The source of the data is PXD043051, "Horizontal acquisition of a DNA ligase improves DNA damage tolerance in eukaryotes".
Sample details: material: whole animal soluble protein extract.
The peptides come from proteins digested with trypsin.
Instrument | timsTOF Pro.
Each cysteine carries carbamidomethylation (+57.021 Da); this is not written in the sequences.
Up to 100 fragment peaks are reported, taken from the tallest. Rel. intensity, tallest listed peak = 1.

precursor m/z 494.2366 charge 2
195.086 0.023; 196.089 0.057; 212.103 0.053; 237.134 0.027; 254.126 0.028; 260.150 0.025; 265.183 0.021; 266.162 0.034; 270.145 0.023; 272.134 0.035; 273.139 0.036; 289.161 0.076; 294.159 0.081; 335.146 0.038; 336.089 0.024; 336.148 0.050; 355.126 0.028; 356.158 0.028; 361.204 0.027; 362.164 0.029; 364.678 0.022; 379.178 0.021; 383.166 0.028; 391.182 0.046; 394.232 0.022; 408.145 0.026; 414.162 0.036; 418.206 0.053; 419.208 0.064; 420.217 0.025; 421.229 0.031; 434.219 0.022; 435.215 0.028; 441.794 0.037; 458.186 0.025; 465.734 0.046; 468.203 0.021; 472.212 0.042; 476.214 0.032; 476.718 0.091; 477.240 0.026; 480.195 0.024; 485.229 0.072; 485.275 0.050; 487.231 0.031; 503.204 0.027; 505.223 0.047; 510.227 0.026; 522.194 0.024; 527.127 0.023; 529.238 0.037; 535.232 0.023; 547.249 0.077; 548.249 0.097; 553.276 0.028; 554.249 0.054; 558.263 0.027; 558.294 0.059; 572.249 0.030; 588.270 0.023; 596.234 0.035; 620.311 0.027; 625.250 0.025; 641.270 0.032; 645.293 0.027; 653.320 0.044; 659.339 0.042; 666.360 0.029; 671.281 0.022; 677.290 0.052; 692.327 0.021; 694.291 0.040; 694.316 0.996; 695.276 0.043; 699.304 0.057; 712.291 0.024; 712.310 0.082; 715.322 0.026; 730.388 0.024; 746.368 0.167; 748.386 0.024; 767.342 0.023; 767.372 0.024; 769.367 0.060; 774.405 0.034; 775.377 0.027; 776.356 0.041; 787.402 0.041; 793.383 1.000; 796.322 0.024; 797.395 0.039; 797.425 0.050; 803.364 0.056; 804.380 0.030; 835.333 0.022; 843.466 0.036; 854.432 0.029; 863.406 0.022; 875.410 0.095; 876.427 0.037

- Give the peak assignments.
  {"289.161": "y2", "418.206": "y3", "547.249": "y4", "694.316": "y5", "793.383": "y6", "465.734": "y7 2+", "195.086": "b2", "294.159": "b3", "699.304": "b6", "272.134": "y2-NH3", "529.238": "y4-H2O", "677.290": "y5-NH3", "775.377": "y6-H2O", "776.356": "y6-NH3", "796.322": "b7-NH3", "266.162": "a3", "485.229": "parent-H2O 2+", "237.134": "internal-HV"}

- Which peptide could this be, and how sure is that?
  {"GHVFEENR": "99%"}